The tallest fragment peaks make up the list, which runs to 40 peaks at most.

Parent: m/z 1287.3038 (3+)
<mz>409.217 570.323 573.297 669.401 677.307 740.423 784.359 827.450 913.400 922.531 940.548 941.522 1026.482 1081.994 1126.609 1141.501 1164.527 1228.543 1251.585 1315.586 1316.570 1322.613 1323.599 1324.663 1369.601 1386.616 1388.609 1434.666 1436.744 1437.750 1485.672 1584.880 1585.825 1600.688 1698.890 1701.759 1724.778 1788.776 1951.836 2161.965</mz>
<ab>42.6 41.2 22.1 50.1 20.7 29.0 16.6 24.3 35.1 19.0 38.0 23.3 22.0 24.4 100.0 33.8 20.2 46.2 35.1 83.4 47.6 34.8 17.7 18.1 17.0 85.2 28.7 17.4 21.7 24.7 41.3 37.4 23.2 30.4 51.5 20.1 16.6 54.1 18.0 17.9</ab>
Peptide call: KGGDLVVASIGEPTLFNPLYSTDVASSDIEDM[+15.9949]IFSR 99%
Share of listed intensity explained: 78% | Cleavages seen: 21 of 35 | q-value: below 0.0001 | Neutral mass: 3858.890 Da | Residues whose order the peaks leave open: K1-V6, G11-E12, P13-F16, P18-L19, D31-I33, F34-R36
Peak assignments: 409.217 (y3) | 784.359 (y6) | 913.400 (y7) | 1026.482 (y8) | 1141.501 (y9) | 1228.543 (y10) | 1315.586 (y11) | 1386.616 (y12) | 1485.672 (y13) | 1600.688 (y14) | 1701.759 (y15) | 1788.776 (y16) | 1951.836 (y17) | 2161.965 (y19) | 570.323 (b6) | 669.401 (b7) | 740.423 (b8) | 827.450 (b9) | 940.548 (b10) | 1126.609 (b12) | 1584.880 (b16) | 1698.890 (b17) | 1322.613 (y12-CH4SO) | 1369.601 (y12-NH3) | 1724.778 (y16-CH4SO) | 922.531 (b10-H2O) | 573.297 (internal PTLFN) | 677.307 (internal PLYSTD)

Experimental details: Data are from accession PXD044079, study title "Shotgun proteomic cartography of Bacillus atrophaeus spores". The origin of the sample is Bacillus atrophaeus ATCC 9372. Experimental condition: strain: ATCC 9372; material: spores; extract: SDS-PAGE single band, trypsin digest. The proteins were cleaved with trypsin. The data come from Q Exactive HF.